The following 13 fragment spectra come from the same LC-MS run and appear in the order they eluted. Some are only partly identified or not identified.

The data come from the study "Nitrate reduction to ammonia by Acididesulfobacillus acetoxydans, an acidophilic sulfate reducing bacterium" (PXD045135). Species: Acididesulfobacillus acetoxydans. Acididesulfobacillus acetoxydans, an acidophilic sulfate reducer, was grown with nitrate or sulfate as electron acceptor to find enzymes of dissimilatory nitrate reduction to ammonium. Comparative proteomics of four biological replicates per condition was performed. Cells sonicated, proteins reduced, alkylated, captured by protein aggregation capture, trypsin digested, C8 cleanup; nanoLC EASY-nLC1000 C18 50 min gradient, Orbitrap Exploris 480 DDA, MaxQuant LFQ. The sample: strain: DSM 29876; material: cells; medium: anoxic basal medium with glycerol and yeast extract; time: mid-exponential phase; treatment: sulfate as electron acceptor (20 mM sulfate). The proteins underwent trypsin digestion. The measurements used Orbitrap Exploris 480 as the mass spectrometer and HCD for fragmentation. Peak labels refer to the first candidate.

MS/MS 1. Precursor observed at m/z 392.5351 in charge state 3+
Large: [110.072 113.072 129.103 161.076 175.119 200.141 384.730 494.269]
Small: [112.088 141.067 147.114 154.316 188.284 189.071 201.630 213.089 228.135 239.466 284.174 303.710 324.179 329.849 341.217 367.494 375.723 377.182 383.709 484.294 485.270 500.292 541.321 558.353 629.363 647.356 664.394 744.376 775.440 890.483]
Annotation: 147.114 y1, 284.174 y2, 484.294 y4, 647.356 y5, 324.179 y5^2+, 775.440 y6, 890.483 y7, 494.269 y8^2+, 329.849 y8^3+, 189.071 b2, 129.103 y1-H2O, 485.270 y8-H2O^2+, 161.076 a2, 110.072 imm H
Peptide matches:
1) GMPDKYTVHK, probability 99%
Taxon: Acididesulfobacillus acetoxydans
Order taken from the database: G1-M2, T7-V8

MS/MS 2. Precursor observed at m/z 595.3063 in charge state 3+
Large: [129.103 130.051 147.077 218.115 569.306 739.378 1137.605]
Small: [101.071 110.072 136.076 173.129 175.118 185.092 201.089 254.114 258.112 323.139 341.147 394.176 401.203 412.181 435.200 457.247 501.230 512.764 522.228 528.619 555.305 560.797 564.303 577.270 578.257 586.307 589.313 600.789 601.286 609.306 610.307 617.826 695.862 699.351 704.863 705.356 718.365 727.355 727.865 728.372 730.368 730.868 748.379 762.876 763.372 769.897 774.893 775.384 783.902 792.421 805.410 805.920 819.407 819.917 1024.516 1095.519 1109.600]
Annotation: 147.077 y1, 218.115 y2, 1024.516 b9, 512.764 b9^2+, 1137.605 b10, 569.306 b10^2+, 617.826 b11^2+, 704.863 b13^2+, 748.379 b14^2+, 783.902 b15^2+, 819.407 b16^2+, 130.051 y1-NH3, 201.089 y2-NH3, 762.876 y15-NH3^2+, 560.797 b10-NH3^2+, 695.862 b13-H2O^2+, 739.378 b14-H2O^2+, 774.893 b15-H2O^2+, 775.384 b15-NH3^2+, 185.092 internal PS, 258.112 internal EQ, 501.230 internal PSSSAA, 101.071 imm Q, 763.372 y15-NH3^2+ M+1
Peptide matches:
1) KNRAPAEEQLPSSSAAQ, probability 90%
Taxon: Acididesulfobacillus acetoxydans
Order taken from the database: K1-Q9

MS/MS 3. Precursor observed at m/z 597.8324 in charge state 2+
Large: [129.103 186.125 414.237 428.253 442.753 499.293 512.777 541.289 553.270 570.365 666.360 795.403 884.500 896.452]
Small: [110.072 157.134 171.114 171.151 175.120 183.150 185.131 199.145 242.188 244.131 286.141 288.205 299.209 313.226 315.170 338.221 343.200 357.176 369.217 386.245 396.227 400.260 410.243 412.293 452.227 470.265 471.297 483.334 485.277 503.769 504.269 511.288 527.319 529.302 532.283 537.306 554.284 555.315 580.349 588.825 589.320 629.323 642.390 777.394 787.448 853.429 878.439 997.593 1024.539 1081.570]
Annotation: 175.120 y1, 452.227 y3, 553.270 y4, 666.360 y5, 795.403 y6, 896.452 y7, 1024.539 y8, 512.777 y8^2+, 1081.570 y9, 541.289 y9^2+, 171.114 b2, 299.209 b3, 400.260 b4, 529.302 b5, 642.390 b6, 777.394 y6-H2O, 878.439 y7-H2O, 503.769 y8-H2O^2+, 504.269 y8-NH3^2+, 532.283 y9-H2O^2+, 511.288 b5-H2O, 588.825 parent-H2O^2+, 589.320 parent-NH3^2+
Peptide matches:
1) LGKTELTYNR, probability 99%
Taxon: Acididesulfobacillus acetoxydans
Order taken from the database: Y8-N9

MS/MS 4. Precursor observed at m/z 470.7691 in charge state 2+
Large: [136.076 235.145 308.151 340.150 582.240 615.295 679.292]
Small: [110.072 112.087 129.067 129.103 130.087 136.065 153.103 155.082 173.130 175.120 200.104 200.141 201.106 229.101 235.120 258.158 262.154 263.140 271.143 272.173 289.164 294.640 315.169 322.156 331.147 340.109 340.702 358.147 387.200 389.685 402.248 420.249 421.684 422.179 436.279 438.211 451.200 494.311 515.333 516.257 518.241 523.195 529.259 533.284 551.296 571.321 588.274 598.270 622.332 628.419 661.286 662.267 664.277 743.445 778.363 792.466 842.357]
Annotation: 175.120 y1, 272.173 y2, 387.200 y3, 571.321 y5, 129.067 b2, 200.104 b3, 271.143 b4, 112.087 imm R-NH3
Peptide matches:
1) AGAAVAIDPR, probability 90%
Taxon: Acididesulfobacillus acetoxydans
Order taken from the database: A1-G2, A6-I7
Likely also present: VYPMEM[Oxidation]R [z=2] - 263.140 b2, 322.156 y2, 451.200 y3, 582.240 y4, 679.292 y5, 842.357 y6

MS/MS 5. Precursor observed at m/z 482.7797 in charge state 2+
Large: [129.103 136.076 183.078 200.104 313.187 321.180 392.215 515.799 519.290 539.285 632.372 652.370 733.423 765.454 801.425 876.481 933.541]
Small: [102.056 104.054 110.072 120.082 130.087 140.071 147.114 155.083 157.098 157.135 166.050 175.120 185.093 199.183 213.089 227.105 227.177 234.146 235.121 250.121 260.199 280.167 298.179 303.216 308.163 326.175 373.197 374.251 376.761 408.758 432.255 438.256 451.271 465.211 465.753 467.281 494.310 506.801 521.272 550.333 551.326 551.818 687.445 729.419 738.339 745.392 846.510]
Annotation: 147.114 y1, 234.146 y2, 321.180 y3, 392.215 y4, 539.285 y5, 652.370 y6, 765.454 y7, 200.104 b2, 313.187 b3, 129.103 y1-H2O, 130.087 y1-NH3, 521.272 y5-H2O, 876.481 y8-NH3, 438.256 y8-H2O^2+, 183.078 b2-NH3, 801.425 b8-NH3, 199.183 internal LI-CO, 227.177 internal LI, 120.082 imm F
Peptide matches:
1) AQLIFASSK, probability 99%
Taxon: Acididesulfobacillus acetoxydans
Order taken from the database: A1-Q2

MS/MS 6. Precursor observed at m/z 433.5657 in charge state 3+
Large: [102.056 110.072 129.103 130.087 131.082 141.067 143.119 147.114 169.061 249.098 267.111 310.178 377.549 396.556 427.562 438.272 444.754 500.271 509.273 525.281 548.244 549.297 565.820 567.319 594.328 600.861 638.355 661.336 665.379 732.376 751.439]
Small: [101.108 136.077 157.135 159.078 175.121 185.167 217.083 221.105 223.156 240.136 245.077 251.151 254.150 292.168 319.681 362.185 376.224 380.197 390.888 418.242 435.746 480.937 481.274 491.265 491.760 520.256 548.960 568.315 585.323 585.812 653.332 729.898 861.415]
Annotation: 147.114 y1, 310.178 y2, 438.272 y3, 567.319 y4, 638.355 y5, 319.681 y5^2+, 751.439 y6, 376.224 y6^2+, 444.754 y7^2+, 509.273 y8^2+, 565.820 y9^2+, 377.549 y9^3+, 594.328 y10^2+, 396.556 y10^3+, 169.061 b2, 548.244 b5, 661.336 b6, 732.376 b7, 861.415 b8, 129.103 y1-H2O, 130.087 y1-NH3, 292.168 y2-H2O, 435.746 y7-H2O^2+, 500.271 y8-H2O^2+, 585.323 y10-H2O^2+, 585.812 y10-NH3^2+, 141.067 a2, 254.150 a3, 520.256 a5, 427.562 parent-H2O^3+, 223.156 internal HL-CO, 249.098 internal EH-H2O, 251.151 internal HL, 267.111 internal EH, 362.185 internal LEH-H2O, 380.197 internal LEH, 101.108 imm K, 102.056 imm E, 110.072 imm H, 136.077 imm Y
Peptide matches:
1) [Gln->pyro-Glu]-QGLEHLAEKYK, probability 99%
Taxon: Acididesulfobacillus acetoxydans
Order taken from the database: none

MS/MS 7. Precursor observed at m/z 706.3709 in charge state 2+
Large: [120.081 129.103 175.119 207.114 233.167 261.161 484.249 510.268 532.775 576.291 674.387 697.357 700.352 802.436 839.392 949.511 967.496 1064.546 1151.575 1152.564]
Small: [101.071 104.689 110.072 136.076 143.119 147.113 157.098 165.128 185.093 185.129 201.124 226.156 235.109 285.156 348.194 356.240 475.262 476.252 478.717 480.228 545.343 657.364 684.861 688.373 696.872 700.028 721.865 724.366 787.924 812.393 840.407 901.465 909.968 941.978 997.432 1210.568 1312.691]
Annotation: 175.119 y1, 510.268 y4, 724.366 y6, 839.392 y7, 967.496 y8, 484.249 y8^2+, 1064.546 y9, 532.775 y9^2+, 1151.575 y10, 576.291 y10^2+, 261.161 b2, 348.194 b3, 688.373 b6, 233.167 a2, 697.357 parent-H2O^2+, 157.098 internal SP-CO, 185.093 internal SP, 201.124 internal LS, 207.114 internal YA-CO, 226.156 internal PK, 235.109 internal YA, 120.081 imm F, 136.076 imm Y
Peptide matches:
1) FLSPKDVDTYAR, probability 99%
Order taken from the database: F1-L2, V7-D8, T9-A11

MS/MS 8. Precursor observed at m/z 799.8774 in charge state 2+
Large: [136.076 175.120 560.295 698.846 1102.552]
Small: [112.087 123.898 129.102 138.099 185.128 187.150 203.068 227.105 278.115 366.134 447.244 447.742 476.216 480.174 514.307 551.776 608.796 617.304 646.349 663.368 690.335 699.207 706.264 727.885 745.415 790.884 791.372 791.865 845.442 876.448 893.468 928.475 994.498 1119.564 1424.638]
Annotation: 175.120 y1, 663.368 y5, 893.468 y7, 447.244 y7^2+, 1119.564 y9, 560.295 y9^2+, 617.304 y10^2+, 698.846 y11^2+, 203.068 b2, 366.134 b3, 480.174 b4, 706.264 b6, 1424.638 b12, 646.349 y5-NH3, 745.415 y6-NH3, 876.448 y7-NH3, 1102.552 y9-NH3, 551.776 y9-NH3^2+, 608.796 y10-NH3^2+, 690.335 y11-NH3^2+, 791.372 parent-NH3^2+, 227.105 internal PE, 278.115 internal YN, 112.087 imm R-NH3, 136.076 imm Y
Peptide matches:
1) SDYNPEMVANFRR, probability 99%
Taxon: Acididesulfobacillus acetoxydans
Order taken from the database: S1-D2, P5-E6, M7-V8, A9-R12

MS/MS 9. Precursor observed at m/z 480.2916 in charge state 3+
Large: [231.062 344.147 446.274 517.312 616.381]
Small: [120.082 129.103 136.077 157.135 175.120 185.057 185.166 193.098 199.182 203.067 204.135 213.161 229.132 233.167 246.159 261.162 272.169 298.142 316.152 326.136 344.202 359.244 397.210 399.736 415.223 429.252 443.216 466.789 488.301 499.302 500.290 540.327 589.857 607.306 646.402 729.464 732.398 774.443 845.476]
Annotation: 204.135 y2, 466.789 y8^2+, 540.327 y9^2+, 589.857 y10^2+, 646.402 y11^2+, 261.162 b2, 129.103 y1-H2O, 233.167 a2, 120.082 imm F, 136.077 imm Y
Peptide matches:
1) FLVFKRPIYAGK, probability 90%
Taxon: Acididesulfobacillus acetoxydans
Order taken from the database: K5-A10, G11-K12
Likely also present: DDLVASIAR [z=2] - 175.120 y1, 231.062 b2, 246.159 y2, 344.147 b3, 359.244 y3, 443.216 b4, 446.274 y4, 517.312 y5, 616.381 y6, 729.464 y7

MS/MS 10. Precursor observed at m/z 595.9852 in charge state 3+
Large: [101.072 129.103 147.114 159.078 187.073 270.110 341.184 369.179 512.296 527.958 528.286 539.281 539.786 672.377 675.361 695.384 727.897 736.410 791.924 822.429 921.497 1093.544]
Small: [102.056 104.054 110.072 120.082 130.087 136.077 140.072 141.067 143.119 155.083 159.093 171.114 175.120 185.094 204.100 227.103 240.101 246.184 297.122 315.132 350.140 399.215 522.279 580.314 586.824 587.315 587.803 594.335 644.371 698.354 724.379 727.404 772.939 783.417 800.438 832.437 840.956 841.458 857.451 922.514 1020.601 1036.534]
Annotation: 147.114 y1, 246.184 y2, 594.335 y10^2+, 672.377 y12^2+, 736.410 y13^2+, 800.438 y14^2+, 187.073 b2, 315.132 b3, 129.103 y1-H2O, 130.087 y1-NH3, 727.404 y13-H2O^2+, 727.897 y13-NH3^2+, 791.924 y14-NH3^2+, 297.122 b3-H2O, 159.078 a2, 101.072 imm Q, 102.056 imm E, 159.093 imm W
Peptide matches:
1) DAQQGVELARQWSAVK, probability 90%
Taxon: Acididesulfobacillus acetoxydans
Order taken from the database: D1-A2, G5-V6, E7-A14

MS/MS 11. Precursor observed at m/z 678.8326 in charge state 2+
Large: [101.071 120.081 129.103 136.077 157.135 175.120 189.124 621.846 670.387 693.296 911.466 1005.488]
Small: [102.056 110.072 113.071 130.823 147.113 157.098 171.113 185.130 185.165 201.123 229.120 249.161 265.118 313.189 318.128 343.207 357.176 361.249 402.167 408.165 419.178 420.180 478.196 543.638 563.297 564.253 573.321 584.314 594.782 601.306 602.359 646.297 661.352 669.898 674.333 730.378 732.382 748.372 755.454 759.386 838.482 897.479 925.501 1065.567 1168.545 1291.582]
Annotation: 189.124 y2, 185.130 b2, 313.189 b3, 1005.488 b9, 1168.545 b10, 171.113 y2-H2O, 157.135 a2, 408.165 internal PYM[Oxidation], 564.253 internal PYM[Oxidation]GV, 693.296 internal PYM[Oxidation]GVE, 101.071 imm Q, 102.056 imm E, 136.077 imm Y
Peptide matches:
1) ALQPYM[Oxidation]GVEYIG, probability 90%
Taxon: Acididesulfobacillus acetoxydans
Order taken from the database: A1-L2, P4-E9, I11-G12

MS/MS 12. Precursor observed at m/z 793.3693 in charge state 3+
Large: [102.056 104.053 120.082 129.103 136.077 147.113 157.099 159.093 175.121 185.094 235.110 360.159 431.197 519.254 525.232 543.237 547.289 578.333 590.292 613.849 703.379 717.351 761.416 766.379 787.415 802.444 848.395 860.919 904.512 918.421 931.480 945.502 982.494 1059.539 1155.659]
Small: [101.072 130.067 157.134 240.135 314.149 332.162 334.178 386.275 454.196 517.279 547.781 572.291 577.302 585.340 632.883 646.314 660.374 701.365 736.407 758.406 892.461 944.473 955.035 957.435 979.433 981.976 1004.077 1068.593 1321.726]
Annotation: 175.121 y1, 519.254 y5, 590.292 y6, 703.379 y7, 802.444 y8, 931.480 y9, 1059.539 y10, 918.421 y17^2+, 543.237 b6, 454.196 b5-H2O, 525.232 b6-H2O, 102.056 a1, 240.135 internal PAA, 101.072 imm Q, 159.093 imm W
Peptide matches:
1) ESSPAASTWADESQEVLAGTGER, probability 90%
Taxon: Acididesulfobacillus acetoxydans
Order taken from the database: E1-A6, S7-S13, G19-E22

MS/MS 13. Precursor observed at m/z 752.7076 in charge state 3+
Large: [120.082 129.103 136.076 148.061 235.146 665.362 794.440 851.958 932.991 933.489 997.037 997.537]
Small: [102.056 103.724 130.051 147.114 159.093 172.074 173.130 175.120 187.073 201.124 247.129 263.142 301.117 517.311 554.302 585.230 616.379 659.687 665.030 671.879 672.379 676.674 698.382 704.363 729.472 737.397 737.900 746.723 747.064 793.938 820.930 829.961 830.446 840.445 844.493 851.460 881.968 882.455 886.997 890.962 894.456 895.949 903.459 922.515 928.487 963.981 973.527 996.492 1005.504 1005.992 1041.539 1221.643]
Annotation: 148.061 y1, 247.129 y2, 903.459 b15^2+, 1005.504 b17^2+, 130.051 y1-H2O, 585.230 b5-H2O, 820.930 b14-H2O^2+, 894.456 b15-H2O^2+, 996.492 b17-H2O^2+, 102.056 a1, 120.082 imm F, 159.093 imm W
Peptide matches:
1) ETGEWSVFKRPIIDM[Oxidation]FGVE, probability 60%
2) something unlisted, probability 40%
Likely also present: YVKYDLMGVARDDLVASIAR [z=3] - 175.120 y1, 517.311 y5, 554.302 b4, 616.379 y6, 844.493 y8